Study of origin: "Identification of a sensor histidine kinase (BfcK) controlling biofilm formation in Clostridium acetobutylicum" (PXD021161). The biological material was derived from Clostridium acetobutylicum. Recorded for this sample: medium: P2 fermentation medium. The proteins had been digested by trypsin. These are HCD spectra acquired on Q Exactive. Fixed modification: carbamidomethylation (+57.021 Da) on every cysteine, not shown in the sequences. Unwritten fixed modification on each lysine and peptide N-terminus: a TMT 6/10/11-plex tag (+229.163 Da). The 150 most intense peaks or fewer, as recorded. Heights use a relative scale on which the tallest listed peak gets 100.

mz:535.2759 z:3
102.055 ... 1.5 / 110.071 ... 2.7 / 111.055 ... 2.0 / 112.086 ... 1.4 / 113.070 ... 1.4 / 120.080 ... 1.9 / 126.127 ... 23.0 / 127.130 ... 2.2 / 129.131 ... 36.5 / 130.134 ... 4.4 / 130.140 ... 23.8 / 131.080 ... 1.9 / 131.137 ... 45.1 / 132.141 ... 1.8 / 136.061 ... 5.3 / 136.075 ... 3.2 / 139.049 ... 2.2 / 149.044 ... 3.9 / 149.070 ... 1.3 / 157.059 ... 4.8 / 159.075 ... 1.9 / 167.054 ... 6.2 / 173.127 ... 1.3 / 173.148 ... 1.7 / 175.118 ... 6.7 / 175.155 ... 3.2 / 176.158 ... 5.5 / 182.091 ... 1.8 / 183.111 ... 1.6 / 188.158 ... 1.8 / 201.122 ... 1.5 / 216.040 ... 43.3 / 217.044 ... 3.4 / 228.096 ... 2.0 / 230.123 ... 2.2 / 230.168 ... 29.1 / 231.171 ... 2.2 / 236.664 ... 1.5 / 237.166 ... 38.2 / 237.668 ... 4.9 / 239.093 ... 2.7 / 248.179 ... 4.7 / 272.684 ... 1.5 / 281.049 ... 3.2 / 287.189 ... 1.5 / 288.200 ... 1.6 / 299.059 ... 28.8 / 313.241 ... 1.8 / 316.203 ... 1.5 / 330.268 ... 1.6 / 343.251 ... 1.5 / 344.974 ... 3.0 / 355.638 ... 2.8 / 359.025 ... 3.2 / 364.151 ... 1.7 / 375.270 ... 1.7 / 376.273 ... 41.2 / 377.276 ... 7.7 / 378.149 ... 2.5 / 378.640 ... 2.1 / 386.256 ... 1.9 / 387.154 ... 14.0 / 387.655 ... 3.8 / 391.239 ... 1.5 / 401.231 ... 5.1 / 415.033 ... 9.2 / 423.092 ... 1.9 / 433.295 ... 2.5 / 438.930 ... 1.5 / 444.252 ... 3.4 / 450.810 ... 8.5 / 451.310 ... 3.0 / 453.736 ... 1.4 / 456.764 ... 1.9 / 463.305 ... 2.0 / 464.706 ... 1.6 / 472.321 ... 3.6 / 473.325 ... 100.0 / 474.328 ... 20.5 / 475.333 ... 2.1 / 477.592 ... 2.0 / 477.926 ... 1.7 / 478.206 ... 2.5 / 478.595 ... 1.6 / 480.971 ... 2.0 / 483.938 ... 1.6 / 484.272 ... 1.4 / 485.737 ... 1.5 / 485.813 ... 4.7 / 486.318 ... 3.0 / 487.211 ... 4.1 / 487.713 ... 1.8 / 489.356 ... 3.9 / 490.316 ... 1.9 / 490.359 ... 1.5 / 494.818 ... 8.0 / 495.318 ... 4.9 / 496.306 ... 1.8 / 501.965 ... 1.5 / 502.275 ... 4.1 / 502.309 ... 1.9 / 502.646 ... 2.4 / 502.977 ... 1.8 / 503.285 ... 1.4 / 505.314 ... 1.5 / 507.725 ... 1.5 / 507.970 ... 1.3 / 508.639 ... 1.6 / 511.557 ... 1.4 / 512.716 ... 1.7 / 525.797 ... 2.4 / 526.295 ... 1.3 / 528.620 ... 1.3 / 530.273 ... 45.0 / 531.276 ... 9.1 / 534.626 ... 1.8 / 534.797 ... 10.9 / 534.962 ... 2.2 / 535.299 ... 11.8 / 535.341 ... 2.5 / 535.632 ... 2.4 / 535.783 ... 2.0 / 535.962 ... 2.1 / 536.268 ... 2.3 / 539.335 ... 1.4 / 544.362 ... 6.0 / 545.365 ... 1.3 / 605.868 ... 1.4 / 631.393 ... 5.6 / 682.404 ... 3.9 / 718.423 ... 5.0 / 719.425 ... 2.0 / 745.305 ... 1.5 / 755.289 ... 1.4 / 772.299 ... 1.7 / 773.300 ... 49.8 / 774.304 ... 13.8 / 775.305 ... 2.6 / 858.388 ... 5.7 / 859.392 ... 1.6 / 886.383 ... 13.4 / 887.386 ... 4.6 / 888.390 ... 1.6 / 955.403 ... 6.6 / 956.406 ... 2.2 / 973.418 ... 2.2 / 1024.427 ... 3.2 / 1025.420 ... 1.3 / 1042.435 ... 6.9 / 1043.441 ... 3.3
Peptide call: GNEY[Phospho]LSSAPK
How sure: 0.99
Competing matches: none close
Modified residues: phosphorylation on Y4
Calculated mass: 1602.8060 Da
Bond coverage: 9 of 9
Organism: Clostridium acetobutylicum
Precursor neutral mass: 1602.806 Da
Peak assignments: 376.273 [y1] | 473.325 [y2] | 237.166 [y2^2+] | 544.362 [y3] | 272.684 [y3^2+] | 631.393 [y4] | 316.203 [y4^2+] | 718.423 [y5] | 287.189 [b1] | 401.231 [b2] | 530.273 [b3] | 773.300 [b4] | 886.383 [b5] | 973.418 [b6] | 755.289 [b4-H2O] | 955.403 [b6-H2O] | 1042.435 [b7-H2O] | 502.275 [a3] | 745.305 [a4] | 858.388 [a5] | 131.080 [int SA-CO] | 159.075 [int SA] | 173.127 [int LS-CO] | 183.111 [int LS-H2O] | 201.122 [int LS] | 102.055 [immonium E] | 136.075 [immonium Y] | 216.040 [immonium Y(ph)] | 230.168 [whole tag] | 126.127 [reporter ion] | 127.130 [reporter ion] | 129.131 [reporter ion] | 130.134 [reporter ion] | 130.140 [reporter ion] | 131.137 [reporter ion] | 132.141 [reporter ion M+1] | 217.044 [immonium Y(ph) M+1] | 231.171 [whole tag M+1] | 237.668 [y2^2+ M+1] | 377.276 [y1 M+1] | 474.328 [y2 M+1] | 475.333 [y2 M+2] | 531.276 [b3 M+1] | 545.365 [y3 M+1] | 719.425 [y5 M+1] | 774.304 [b4 M+1] | 775.305 [b4 M+2] | 859.392 [a5 M+1] | 887.386 [b5 M+1] | 888.390 [b5 M+2] | 956.406 [b6-H2O M+1] | 1043.441 [b7-H2O M+1]